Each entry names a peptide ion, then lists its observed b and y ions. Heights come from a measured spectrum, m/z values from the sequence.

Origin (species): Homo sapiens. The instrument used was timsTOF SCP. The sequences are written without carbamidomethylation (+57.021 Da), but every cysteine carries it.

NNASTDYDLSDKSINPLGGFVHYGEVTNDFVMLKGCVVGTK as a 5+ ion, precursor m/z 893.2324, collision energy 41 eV
229.093 82 b2
300.130 100 b3
305.182 70 y3
404.250 99 y4
481.279 94 y9²⁺
546.799 85 y10²⁺
596.333 75 y11²⁺
663.349 74 y6
720.371 57 y7
727.381 54 y13²⁺
848.466 31 y8
884.460 73 y16²⁺
961.550 29 y9
977.492 56 y18²⁺
1092.590 50 y10

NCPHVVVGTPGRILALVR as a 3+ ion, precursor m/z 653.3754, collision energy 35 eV
274.187 50 y2
275.081 27 b2
372.134 36 b3
387.271 46 y3
458.309 30 y4
497.830 100 y9²⁺
509.193 37 b4
548.353 45 y10²⁺
571.393 34 y5
576.864 66 y11²⁺
608.261 22 b5
626.398 31 y12²⁺
675.933 78 y13²⁺
684.477 27 y6
707.329 20 b6
725.467 34 y14²⁺
786.427 31 b15²⁺
793.996 47 y15²⁺
842.523 69 y16²⁺
1152.721 30 y11

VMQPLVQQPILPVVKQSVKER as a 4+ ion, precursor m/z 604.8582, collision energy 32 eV
231.116 22 b2
359.175 65 b3
437.759 60 y7²⁺
456.228 46 b4
487.293 43 y8²⁺
531.325 44 y4
536.827 44 y9²⁺
569.312 31 b5
585.354 100 y10²⁺
618.357 19 y5
641.896 34 y11²⁺
746.416 37 y6
746.964 64 y13²⁺
796.439 29 b7
874.510 37 y7
924.497 8 b8
973.579 20 y8
1072.647 15 y9
1282.784 14 y11

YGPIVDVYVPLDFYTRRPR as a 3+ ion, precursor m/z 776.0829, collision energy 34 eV
272.172 13 y2
318.145 59 b3
428.273 37 y3
431.229 56 b4
498.280 45 y7²⁺
530.297 76 b5
555.794 65 y8²⁺
645.324 29 b6
660.862 71 y10²⁺
710.396 50 y11²⁺
744.393 17 b7
791.928 100 y12²⁺
841.462 20 y13²⁺
848.485 5 y6
898.976 76 y14²⁺
907.456 23 b8
948.510 69 y15²⁺
949.988 41 b16²⁺
995.553 52 y7
1005.052 32 y16²⁺
1053.578 6 y17²⁺
1103.577 15 b10

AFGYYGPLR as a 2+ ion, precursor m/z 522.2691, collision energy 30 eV
219.113 18 b2
276.134 38 b3
385.256 28 y3
439.198 7 b4
442.277 44 y4
605.341 57 y5
768.404 34 y6
825.425 100 y7
972.494 11 y8

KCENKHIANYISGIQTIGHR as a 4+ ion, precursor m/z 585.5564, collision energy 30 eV
241.645 24 y4²⁺
289.133 15 b2
312.178 36 y2
356.198 18 y6²⁺
369.199 88 y3
399.190 27 b6²⁺
412.741 22 y7²⁺
418.175 12 b3
455.732 27 b7²⁺
482.283 100 y4
484.767 30 y9²⁺
532.218 17 b4
541.309 17 y10²⁺
548.272 28 b9²⁺
583.331 58 y5
629.803 24 b10²⁺
660.313 19 b5
679.862 26 y12²⁺
686.346 29 b11²⁺
711.390 34 y6
729.862 17 b12²⁺
758.372 36 b13²⁺
797.372 19 b6
814.914 16 b14²⁺
824.474 13 y7
881.495 8 y8
910.456 15 b7
929.467 6 b16²⁺
968.527 7 y9
981.493 8 b8
1095.536 12 b9

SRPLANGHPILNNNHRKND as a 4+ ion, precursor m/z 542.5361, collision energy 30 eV
348.693 72 b7²⁺
522.291 80 b10²⁺
525.314 100 b5
639.357 56 b6
667.850 70 y11²⁺
669.343 19 y5
696.379 70 b7
736.379 8 y12²⁺
783.386 29 y6
833.438 38 b8

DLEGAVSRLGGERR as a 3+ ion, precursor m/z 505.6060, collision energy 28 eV
229.118 11 b2
331.220 19 y2
358.161 5 b3
415.182 4 b4
422.249 18 y7²⁺
465.765 13 y8²⁺
515.299 29 y9²⁺
550.818 17 y10²⁺
574.306 28 y5
579.329 56 y11²⁺
643.850 100 y12²⁺
687.390 3 y6
700.392 6 y13²⁺
941.505 16 b9
998.527 14 b10

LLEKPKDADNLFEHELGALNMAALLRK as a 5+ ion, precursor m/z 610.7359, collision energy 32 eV
300.713 90 y5²⁺
416.298 57 y3
529.382 31 y4
600.419 56 y5
671.456 100 y6
768.938 59 y14²⁺
802.497 55 y7
946.991 70 b16²⁺

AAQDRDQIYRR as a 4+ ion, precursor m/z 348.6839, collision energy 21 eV
331.220 72 y2
368.217 61 y5²⁺
561.294 82 y8²⁺
607.367 35 y4
609.305 100 b10²⁺

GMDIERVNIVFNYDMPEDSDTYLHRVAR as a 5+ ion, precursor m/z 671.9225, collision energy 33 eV
251.166 7 y4²⁺
304.096 18 b3
319.696 1 y5²⁺
345.224 2 y3
376.238 8 y6²⁺
417.180 8 b4
457.770 7 y7²⁺
458.221 10 b8²⁺
501.326 6 y4
508.293 20 y8²⁺
514.763 4 b9²⁺
564.298 5 b10²⁺
565.807 15 y9²⁺
609.323 13 y10²⁺
637.832 10 b11²⁺
638.385 12 y5
666.836 21 y11²⁺
694.853 4 b12²⁺
702.324 11 b6
731.358 34 y12²⁺
751.469 5 y6
776.385 4 b13²⁺
779.884 100 y13²⁺
801.392 3 b7
833.898 13 b14²⁺
845.404 4 y14²⁺
899.419 5 b15²⁺
902.918 8 y15²⁺
915.435 13 b8
984.449 6 y16²⁺
1012.466 2 b17²⁺
1015.580 6 y8
1028.519 11 b9
1041.471 6 y17²⁺
1115.005 7 y18²⁺
1127.588 10 b10
1130.607 6 y9
1164.539 8 y19²⁺
1274.656 3 b11
1461.708 6 y12

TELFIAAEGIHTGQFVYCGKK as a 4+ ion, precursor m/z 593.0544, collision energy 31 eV
231.098 100 b2
332.229 57 y3
344.182 68 b3
491.250 33 b4
492.260 53 y4
604.334 49 b5
655.323 63 y5
662.827 68 y11²⁺
719.369 66 y12²⁺
746.408 49 b7
747.880 43 y13²⁺
754.392 29 y6
812.401 86 y14²⁺
847.920 33 y15²⁺
875.451 11 b8
883.438 63 y16²⁺
901.460 19 y7
939.980 11 y17²⁺
1086.540 33 y9

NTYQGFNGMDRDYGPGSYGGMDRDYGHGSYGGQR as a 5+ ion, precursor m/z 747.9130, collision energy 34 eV
379.161 45 b3
417.220 35 y4
431.202 58 y8²⁺
507.220 40 b4
541.244 95 y10²⁺
564.241 88 b5
580.284 34 y5
667.316 84 y6
676.808 76 y12²⁺
700.288 100 b12²⁺
711.310 25 b6
724.337 61 y7
856.863 53 y16²⁺
882.374 41 b8
930.884 42 b17²⁺
981.911 60 y18²⁺
1010.422 49 y19²⁺
1013.415 78 b9